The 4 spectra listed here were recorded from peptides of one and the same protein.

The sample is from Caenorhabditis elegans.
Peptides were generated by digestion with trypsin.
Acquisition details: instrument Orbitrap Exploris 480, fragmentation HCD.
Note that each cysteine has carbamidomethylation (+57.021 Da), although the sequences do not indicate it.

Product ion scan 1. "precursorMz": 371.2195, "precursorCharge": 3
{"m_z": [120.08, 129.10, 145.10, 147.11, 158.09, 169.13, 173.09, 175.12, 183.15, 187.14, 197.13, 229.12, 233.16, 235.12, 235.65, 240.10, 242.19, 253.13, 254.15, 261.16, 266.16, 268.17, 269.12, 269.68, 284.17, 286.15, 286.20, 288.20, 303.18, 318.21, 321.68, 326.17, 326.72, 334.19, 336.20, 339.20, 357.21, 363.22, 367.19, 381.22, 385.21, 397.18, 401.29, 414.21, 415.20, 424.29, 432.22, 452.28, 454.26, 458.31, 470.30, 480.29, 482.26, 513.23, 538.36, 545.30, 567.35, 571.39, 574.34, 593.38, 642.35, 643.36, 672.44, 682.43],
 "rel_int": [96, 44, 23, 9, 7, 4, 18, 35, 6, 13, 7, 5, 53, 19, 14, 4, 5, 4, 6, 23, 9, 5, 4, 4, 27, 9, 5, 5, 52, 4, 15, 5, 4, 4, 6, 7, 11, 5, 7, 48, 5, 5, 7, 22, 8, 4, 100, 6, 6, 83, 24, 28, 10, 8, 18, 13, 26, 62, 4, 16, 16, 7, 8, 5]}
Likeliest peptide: IKLDPLEQR
Chance of being right: 98%
What each peak is: y(1) at 175.12, y(2) at 303.18, y(3) at 432.22, y(4) at 545.30, y(5) at 642.35, y(5) 2+ at 321.68, b(2) at 242.19, b(4) at 470.30, b(4) 2+ at 235.65, b(5) at 567.35, y(1)-NH3 at 158.09, y(2)-NH3 at 286.15, y(3)-H2O at 414.21, b(3)-H2O 2+ at 169.13, b(4)-H2O at 452.28, int. LDP at 326.17, int. KLD at 357.21, int. KLDP at 454.26

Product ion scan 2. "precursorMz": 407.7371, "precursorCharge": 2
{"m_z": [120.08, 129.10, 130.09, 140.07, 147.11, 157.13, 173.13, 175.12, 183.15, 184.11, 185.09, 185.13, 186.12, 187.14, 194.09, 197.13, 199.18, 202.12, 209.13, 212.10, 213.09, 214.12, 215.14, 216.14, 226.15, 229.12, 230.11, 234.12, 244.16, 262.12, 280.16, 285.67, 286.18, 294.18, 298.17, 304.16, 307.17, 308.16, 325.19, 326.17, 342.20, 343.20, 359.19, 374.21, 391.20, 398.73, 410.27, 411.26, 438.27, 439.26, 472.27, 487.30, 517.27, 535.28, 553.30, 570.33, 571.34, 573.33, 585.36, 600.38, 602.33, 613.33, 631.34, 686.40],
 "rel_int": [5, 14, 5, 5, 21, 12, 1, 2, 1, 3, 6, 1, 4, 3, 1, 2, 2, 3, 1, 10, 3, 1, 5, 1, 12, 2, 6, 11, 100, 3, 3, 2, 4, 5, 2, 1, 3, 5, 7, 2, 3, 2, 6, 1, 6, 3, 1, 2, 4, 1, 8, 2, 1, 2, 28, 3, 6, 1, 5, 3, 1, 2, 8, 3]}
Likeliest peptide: QTIIDPK
Chance of being right: 99%
What each peak is: y(1) at 147.11, y(2) at 244.16, y(3) at 359.19, y(4) at 472.27, y(5) at 585.36, y(6) at 686.40, b(2) at 230.11, b(3) at 343.20, y(1)-H2O at 129.10, y(1)-NH3 at 130.09, y(2)-H2O at 226.15, b(2)-H2O at 212.10, b(2)-NH3 at 213.09, b(3)-H2O at 325.19, b(3)-NH3 at 326.17, b(4)-H2O at 438.27, b(5)-H2O at 553.30, a(2) at 202.12, parent-H2O 2+ at 398.73, int. TI-CO at 187.14, int. TI-H2O at 197.13, int. TI at 215.14, int. ID at 229.12, int. IID at 342.20

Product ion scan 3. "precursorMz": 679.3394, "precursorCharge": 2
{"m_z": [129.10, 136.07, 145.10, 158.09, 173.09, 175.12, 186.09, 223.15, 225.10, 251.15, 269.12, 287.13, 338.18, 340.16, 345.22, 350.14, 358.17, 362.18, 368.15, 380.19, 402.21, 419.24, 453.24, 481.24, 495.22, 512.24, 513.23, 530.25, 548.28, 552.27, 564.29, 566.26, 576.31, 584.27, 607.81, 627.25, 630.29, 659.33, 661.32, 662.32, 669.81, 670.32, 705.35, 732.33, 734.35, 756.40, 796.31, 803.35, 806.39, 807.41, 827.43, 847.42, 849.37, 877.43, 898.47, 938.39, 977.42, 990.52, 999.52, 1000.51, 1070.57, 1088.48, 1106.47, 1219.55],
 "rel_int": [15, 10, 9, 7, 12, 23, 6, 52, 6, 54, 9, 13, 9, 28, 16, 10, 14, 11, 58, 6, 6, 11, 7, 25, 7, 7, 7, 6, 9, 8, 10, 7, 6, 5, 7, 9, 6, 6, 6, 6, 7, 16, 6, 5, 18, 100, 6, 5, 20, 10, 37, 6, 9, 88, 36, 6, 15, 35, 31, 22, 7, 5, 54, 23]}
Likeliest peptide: (ac)-TSHIATETSVNR
Chance of being right: 99%
What each peak is: y(1) at 175.12, y(5) at 576.31, y(6) at 705.35, y(7) at 806.39, y(8) at 877.43, y(9) at 990.52, y(10) 2+ at 564.29, y(11) 2+ at 607.81, b(3) at 368.15, b(4) at 481.24, b(5) at 552.27, y(1)-NH3 at 158.09, b(3)-H2O at 350.14, a(3) at 340.16, parent-H2O 2+ at 670.32, int. SHI at 338.18

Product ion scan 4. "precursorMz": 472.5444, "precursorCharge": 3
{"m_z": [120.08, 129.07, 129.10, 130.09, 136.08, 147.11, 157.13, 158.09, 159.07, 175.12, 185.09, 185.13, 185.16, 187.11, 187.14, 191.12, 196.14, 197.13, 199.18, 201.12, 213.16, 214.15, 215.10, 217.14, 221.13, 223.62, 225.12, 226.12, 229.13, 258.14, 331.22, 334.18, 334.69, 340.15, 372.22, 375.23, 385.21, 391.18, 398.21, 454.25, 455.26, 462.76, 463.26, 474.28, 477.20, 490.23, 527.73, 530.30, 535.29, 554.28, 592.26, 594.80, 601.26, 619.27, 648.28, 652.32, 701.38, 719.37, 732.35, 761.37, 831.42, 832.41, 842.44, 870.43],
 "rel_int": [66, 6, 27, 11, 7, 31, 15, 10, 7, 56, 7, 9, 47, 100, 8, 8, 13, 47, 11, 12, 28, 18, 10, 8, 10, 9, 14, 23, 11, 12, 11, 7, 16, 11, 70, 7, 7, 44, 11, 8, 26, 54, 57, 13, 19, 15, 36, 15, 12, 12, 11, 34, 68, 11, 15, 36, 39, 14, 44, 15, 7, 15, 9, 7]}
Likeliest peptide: DVFTGDGYDDRR
Chance of being right: 99%
What each peak is: y(1) at 175.12, y(2) at 331.22, y(3) 2+ at 223.62, y(6) 2+ at 391.18, y(8) 2+ at 477.20, y(9) 2+ at 527.73, y(10) 2+ at 601.26, b(2) at 215.10, y(1)-NH3 at 158.09, y(10)-H2O 2+ at 592.26, a(2) at 187.11, imm. F at 120.08, imm. Y at 136.08

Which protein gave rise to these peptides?
Protein pat-12 (pat-12, Q95QA6).

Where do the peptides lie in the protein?
TSHIATETSVNR (2-13), QTIIDPK (89-95), IKLDPLEQR (129-137), DVFTGDGYDDRR (501-512).

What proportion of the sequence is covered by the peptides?
6% (40 of 663 residues).